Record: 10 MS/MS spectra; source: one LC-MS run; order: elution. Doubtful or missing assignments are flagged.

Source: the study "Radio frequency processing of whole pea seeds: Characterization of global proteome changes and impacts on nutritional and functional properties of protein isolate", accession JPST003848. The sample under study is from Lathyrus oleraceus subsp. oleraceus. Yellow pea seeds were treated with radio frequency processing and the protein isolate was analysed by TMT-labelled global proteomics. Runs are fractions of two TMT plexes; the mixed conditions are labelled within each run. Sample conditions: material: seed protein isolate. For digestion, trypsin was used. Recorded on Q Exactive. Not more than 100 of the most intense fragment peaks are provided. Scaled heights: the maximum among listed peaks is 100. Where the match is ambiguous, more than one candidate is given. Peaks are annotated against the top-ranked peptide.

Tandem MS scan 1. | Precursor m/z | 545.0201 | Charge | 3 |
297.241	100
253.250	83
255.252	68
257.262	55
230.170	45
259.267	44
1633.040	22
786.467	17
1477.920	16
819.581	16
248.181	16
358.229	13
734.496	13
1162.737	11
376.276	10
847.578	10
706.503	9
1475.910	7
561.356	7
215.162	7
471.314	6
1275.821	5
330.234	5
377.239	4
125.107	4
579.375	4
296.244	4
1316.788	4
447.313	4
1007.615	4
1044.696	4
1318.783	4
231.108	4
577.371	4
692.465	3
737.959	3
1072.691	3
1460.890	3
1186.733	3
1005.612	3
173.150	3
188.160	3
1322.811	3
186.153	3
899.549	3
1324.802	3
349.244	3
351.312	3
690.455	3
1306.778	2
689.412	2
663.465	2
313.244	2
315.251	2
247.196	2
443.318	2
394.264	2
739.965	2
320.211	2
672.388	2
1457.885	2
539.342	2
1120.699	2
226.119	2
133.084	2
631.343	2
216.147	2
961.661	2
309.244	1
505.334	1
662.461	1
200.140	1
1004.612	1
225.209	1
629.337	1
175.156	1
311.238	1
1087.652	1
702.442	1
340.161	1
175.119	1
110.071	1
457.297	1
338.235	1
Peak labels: 230.170 intact tag; 330.234 a1; 358.229 b1; 376.276 y1; 443.318 a2; 471.314 b2; 539.342 parent-NH3^3; 1162.737 y6; 1275.821 y7; 1633.040 parent
Putative IDs:
- [TMT6plex]-QLPANFK[TMT6plex]K[TMT6plex], 85%
- [TMT6plex]-QLPAFNK[TMT6plex]K[TMT6plex], 5%
These differ by one swap of neighbours.

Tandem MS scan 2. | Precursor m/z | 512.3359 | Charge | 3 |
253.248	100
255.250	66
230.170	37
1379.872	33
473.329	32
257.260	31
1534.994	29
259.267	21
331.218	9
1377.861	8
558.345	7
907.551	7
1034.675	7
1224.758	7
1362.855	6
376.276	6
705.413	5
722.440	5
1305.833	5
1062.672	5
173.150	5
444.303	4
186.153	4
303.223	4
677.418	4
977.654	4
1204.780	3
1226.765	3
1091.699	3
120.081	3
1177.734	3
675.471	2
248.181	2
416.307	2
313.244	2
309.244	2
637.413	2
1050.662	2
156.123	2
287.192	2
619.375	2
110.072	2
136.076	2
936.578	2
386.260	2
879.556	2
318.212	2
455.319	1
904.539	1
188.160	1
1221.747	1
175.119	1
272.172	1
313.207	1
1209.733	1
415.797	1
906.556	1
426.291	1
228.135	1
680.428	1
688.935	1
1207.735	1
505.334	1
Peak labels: 120.081 imm(F); 230.170 intact tag; 303.223 a1; 331.218 b1; 376.276 y1; 415.797 y3^2; 416.307 a2; 426.291 b2-H2O; 444.303 b2; 455.319 y2-H2O; 473.329 y2; 558.345 b3; 677.418 a4; 705.413 b4; 977.654 y4; 1034.675 a5; 1062.672 b5; 1091.699 y5; 1204.780 y6; 1534.994 parent
Putative IDs:
- [TMT6plex]-TINFK[TMT6plex]PK[TMT6plex], 99%

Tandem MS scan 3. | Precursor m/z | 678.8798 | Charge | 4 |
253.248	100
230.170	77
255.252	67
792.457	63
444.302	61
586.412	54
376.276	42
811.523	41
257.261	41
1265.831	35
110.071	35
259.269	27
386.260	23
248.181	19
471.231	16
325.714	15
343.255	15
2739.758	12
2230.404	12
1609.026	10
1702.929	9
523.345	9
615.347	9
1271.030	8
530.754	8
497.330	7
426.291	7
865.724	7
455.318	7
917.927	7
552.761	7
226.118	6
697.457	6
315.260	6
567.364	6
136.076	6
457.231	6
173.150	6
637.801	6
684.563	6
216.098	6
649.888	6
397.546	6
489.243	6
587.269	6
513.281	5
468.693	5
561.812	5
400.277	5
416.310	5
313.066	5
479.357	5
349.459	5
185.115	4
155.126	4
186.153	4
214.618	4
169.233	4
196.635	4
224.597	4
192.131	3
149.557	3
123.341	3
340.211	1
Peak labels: 110.071 imm(H); 136.076 imm(Y); 216.098 internal SQ; 226.118 internal QP; 230.170 intact tag; 313.066 internal C[+45.9877]Y; 315.260 a1; 343.255 b1; 376.276 y1; 416.310 a2; 426.291 b2-H2O; 444.302 b2; 455.318 internal PK[+229.1629]; 471.231 b6^2; 523.345 b3-H2O; 552.761 b7^2; 586.412 y3; 587.269 b8-H2O^2; 697.457 y8^2; 792.457 b5; 811.523 y5; 1265.831 y7
Putative IDs:
- [+229.1629]-LTPHNC[+45.9877]YSQQPK[+229.1629]PQPIK[+229.1629], 90%

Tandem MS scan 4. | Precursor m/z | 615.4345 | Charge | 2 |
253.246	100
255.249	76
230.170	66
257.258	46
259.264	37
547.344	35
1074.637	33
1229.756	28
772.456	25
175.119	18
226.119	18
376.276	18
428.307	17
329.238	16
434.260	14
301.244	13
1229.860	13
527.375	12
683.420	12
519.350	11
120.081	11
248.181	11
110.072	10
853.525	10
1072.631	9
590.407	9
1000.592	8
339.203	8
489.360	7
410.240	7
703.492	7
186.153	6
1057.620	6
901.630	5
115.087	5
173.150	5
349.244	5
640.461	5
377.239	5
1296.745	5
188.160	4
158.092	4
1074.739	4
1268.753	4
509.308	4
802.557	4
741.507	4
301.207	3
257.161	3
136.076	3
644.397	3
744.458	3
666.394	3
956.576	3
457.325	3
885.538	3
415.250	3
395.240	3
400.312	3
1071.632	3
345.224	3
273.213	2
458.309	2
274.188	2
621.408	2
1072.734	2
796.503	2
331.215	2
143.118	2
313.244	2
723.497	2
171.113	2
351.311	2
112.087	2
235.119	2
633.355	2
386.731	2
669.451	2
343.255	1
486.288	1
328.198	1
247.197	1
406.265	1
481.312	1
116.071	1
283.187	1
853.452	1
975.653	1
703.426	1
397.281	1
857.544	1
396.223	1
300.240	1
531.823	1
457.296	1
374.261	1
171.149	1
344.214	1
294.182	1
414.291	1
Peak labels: 230.170 intact tag; 301.244 a1; 329.238 b1; 376.276 y1; 400.312 a2; 428.307 b2; 489.360 y2; 527.375 b3; 590.407 y3; 640.461 b4; 703.492 y4; 723.497 b5-H2O; 741.507 b5; 802.557 y5; 901.630 y6; 1229.860 parent
Putative IDs:
- [TMT6plex]-VVVLTLK[TMT6plex], 90%
Further peaks fit a co-eluting peptide: [TMT6plex]-FGLPQIAVR, charge 2, m/z 615.38; its peaks: 175.119 y1; 274.188 y2; 345.224 y3; 434.260 b2; 458.309 y4; 547.344 b3; 644.397 b4; 683.420 y6; 772.456 b5; 796.503 y7; 853.525 y8; 885.538 b6; 956.576 b7

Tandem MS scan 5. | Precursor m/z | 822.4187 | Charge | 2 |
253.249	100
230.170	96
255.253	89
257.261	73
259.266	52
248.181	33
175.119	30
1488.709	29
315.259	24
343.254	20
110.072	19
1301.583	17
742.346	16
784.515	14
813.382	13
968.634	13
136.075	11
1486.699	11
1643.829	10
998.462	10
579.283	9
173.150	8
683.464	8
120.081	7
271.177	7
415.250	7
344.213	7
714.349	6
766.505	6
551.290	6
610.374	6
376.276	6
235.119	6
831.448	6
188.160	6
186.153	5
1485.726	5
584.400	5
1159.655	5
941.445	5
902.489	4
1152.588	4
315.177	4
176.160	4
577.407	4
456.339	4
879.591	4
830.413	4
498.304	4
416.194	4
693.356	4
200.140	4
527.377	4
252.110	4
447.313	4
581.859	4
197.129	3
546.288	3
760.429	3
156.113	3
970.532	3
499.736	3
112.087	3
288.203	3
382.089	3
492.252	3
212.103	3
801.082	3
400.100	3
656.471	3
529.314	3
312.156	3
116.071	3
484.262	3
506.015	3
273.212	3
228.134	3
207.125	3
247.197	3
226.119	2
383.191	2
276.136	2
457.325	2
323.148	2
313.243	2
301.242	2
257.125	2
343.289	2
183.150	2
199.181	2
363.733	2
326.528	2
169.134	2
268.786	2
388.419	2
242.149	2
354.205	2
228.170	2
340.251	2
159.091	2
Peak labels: 112.087 imm(R-NH3); 136.075 imm(Y); 175.119 y1; 230.170 intact tag; 271.177 y2-NH3; 288.203 y2; 315.259 a1; 343.254 b1; 492.252 b2; 498.304 y4-NH3; 551.290 a3; 579.283 b3; 714.349 a4; 742.346 b4; 813.382 b5; 831.448 y7; 902.489 y8; 941.445 b6; 998.462 b7; 1152.588 y10; 1301.583 y11; 1643.829 parent
Putative IDs:
- [+229.1629]-IC[+45.9877]SYAQGMNLLR, 45%
- [+229.1629]-IC[+45.9877]SYAQGMNLIR, 45%
I/L variants: identical fragment masses.

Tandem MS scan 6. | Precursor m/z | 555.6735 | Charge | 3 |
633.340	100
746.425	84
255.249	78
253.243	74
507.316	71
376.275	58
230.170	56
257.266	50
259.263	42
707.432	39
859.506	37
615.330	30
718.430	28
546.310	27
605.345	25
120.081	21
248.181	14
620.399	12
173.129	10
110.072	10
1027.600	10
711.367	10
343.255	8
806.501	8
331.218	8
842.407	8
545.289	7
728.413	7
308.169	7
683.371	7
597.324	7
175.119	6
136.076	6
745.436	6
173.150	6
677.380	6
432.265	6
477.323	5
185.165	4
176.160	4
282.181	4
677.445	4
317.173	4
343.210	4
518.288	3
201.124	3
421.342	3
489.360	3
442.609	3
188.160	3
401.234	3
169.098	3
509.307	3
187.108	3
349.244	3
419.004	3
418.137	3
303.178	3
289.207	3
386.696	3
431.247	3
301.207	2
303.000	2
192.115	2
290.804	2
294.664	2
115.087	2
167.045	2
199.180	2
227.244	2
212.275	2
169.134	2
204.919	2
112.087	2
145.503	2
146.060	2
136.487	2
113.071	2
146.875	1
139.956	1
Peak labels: 169.098 internal VS-H2O; 173.129 internal SL-CO; 187.108 internal VS; 201.124 internal SL; 230.170 intact tag; 331.218 b1; 376.275 y1; 432.265 b2; 507.316 y2; 546.310 b3; 605.345 a4; 615.330 b4-H2O; 620.399 y3; 633.340 b4; 707.432 y4; 718.430 a5; 728.413 b5-H2O; 746.425 b5; 806.501 y5; 859.506 b6; 1027.600 b8-H2O
Putative IDs:
- [TMT6plex]-TTNSLLVSLMK[TMT6plex], 99%

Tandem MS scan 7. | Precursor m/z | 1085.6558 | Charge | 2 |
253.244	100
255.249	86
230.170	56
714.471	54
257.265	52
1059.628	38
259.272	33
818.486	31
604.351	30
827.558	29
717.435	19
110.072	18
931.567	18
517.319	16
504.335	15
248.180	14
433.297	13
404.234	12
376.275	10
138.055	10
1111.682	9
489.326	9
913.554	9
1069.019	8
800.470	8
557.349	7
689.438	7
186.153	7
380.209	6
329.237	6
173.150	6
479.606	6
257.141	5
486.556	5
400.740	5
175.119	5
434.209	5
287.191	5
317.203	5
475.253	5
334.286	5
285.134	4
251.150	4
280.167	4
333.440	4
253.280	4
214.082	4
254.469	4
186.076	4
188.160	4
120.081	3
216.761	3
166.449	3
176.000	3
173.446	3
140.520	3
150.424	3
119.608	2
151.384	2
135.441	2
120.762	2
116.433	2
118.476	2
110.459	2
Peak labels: 110.072 imm(H); 120.081 imm(F); 230.170 intact tag; 257.141 internal HF-CO; 285.134 internal HF; 317.203 b1; 376.275 y1; 404.234 b2; 433.297 y2; 489.326 a3; 504.335 y3; 517.319 b3; 604.351 b4; 689.438 a5; 714.471 y5; 717.435 b5; 800.470 b6-H2O; 818.486 b6; 827.558 y6; 913.554 b7-H2O; 931.567 b7; 1059.628 b8; 1111.682 y8
Putative IDs:
- [TMT6plex]-SSLSLTLQHFLPLAGK[TMT6plex], 99%

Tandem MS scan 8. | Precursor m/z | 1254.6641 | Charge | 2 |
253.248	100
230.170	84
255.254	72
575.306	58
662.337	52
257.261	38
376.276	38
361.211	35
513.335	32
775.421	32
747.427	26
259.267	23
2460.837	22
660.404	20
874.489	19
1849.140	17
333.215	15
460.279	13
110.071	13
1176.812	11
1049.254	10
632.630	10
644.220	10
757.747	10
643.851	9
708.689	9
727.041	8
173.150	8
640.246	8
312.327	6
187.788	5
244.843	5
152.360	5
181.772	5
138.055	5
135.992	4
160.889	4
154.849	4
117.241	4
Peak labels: 110.071 imm(H); 230.170 intact tag; 333.215 a1; 361.211 b1; 376.276 y1; 460.279 b2; 513.335 y2; 575.306 b3; 660.404 y3; 662.337 b4; 747.427 a5; 775.421 b5; 874.489 b6
Putative IDs:
- [+229.1629]-MVDSLVGQNLC[+45.9877]VSNIFHK[+229.1629], 90%

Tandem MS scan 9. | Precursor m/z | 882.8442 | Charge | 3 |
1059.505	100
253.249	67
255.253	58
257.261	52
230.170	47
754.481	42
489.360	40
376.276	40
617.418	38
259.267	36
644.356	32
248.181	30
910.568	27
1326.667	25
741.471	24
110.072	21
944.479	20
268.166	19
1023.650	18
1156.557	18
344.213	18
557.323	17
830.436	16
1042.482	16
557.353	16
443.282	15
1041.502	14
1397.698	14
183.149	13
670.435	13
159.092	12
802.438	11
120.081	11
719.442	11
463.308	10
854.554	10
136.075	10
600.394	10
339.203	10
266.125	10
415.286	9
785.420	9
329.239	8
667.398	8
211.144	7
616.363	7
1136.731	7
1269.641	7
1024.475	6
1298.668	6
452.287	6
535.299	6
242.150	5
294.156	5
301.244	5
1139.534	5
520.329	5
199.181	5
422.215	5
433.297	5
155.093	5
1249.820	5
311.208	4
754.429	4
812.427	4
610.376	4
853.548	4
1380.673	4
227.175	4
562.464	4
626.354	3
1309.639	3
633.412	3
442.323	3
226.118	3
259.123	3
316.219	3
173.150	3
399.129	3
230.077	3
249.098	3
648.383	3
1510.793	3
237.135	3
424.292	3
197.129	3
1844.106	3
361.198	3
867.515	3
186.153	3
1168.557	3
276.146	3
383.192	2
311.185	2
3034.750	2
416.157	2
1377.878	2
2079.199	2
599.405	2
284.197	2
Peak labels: 110.072 imm(H); 159.092 imm(W); 183.149 internal PL-CO; 199.181 internal LI-CO; 211.144 internal PL; 227.175 internal LI; 230.077 internal ND; 230.170 intact tag; 237.135 internal VH; 242.150 internal QL; 266.125 internal HQ; 268.166 internal PLG; 284.197 internal IIG; 294.156 internal GVH; 316.219 a1; 339.203 internal PLGA; 344.213 b1; 376.276 y1; 383.192 internal DPLG; 415.286 a2; 416.157 internal WND; 422.215 internal GVHQ; 443.282 b2; 452.287 internal PLGAL; 489.360 y2; 557.323 b3; 599.405 y3-H2O; 600.394 y3-NH3; 616.363 a4; 617.418 y3; 644.356 b4; 754.481 y4; 802.438 a5; 812.427 b5-H2O; 830.436 b5; 853.548 y5; 910.568 y6; 944.479 b6; 1023.650 y7; 1041.502 b7-H2O; 1042.482 b7-NH3; 1059.505 b7; 1136.731 y8; 1139.534 b8-NH3; 1156.557 b8; 1249.820 y9; 1269.641 b9; 1298.668 a10; 1309.639 b10-NH3; 1326.667 b10; 1377.878 y11; 1380.673 b11-NH3; 1397.698 b11; 1510.793 b12
Putative IDs:
- [TMT6plex]-NVNSWNDPLGALIIGVHQLK[TMT6plex], 99%

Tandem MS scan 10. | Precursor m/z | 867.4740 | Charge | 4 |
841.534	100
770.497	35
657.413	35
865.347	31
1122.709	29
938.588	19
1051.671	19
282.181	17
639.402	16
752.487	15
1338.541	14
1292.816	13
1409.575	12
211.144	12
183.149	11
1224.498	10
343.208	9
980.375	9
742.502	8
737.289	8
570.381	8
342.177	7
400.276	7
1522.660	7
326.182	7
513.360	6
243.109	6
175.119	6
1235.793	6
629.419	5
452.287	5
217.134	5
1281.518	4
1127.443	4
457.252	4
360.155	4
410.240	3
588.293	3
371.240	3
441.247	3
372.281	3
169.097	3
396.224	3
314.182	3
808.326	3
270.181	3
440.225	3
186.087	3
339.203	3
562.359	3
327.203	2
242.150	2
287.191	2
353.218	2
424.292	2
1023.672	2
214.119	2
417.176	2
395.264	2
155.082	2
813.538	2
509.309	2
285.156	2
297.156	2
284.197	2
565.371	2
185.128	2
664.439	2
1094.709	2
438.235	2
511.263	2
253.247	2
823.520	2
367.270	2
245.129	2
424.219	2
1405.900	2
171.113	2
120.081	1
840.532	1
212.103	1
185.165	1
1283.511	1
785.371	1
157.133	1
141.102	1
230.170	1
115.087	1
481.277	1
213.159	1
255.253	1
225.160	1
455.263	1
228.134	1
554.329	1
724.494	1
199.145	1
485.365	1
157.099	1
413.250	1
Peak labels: 120.081 imm(F); 141.102 internal AP-CO; 155.082 internal GP; 157.133 internal IA-CO; 169.097 internal AP; 171.113 internal IG; 175.119 y1; 183.149 internal PL-CO; 185.128 internal IA; 185.165 internal LV-CO; 186.087 internal AN; 199.145 internal VV; 211.144 internal PL; 212.103 internal NP; 213.159 internal LV; 214.119 internal NV; 217.134 internal PF-CO; 228.134 internal VGA; 230.170 intact tag; 242.150 internal AIG; 243.109 internal GAN; 245.129 internal PF; 270.181 internal GLV; 282.181 internal IAP; 284.197 internal IIG; 285.156 internal ANV; 287.191 b1; 326.182 y3-NH3; 327.203 internal NVL; 342.177 internal VGAN; 343.208 y3; 353.218 internal APLA; 360.155 internal PFD; 372.281 a2; 395.264 internal IAPL; 400.276 b2; 417.176 internal GPFD; 440.225 y4-NH3; 452.287 internal PLAIG; 457.252 y4; 485.365 a3; 513.360 b3; 565.371 internal PLAIGL; 570.381 b4; 588.293 y5; 629.419 a5; 639.402 b5-H2O; 657.413 b5; 737.289 y6; 742.502 a6; 752.487 b6-H2O; 770.497 b6; 808.326 y7; 813.538 a7; 823.520 b7-H2O; 841.534 b7; 865.347 y8; 938.588 b8; 980.375 y9; 1023.672 a9; 1051.671 b9; 1094.709 a10; 1122.709 b10; 1127.443 y10; 1224.498 y11; 1235.793 b11; 1281.518 y12; 1292.816 b12; 1338.541 y13; 1405.900 b13; 1409.575 y14; 1522.660 y15
Putative IDs:
- [+229.1629]-GIIGSIAPLAIGLVVGANVLAGGPFDGAC[+45.9877]MNPAR, 90%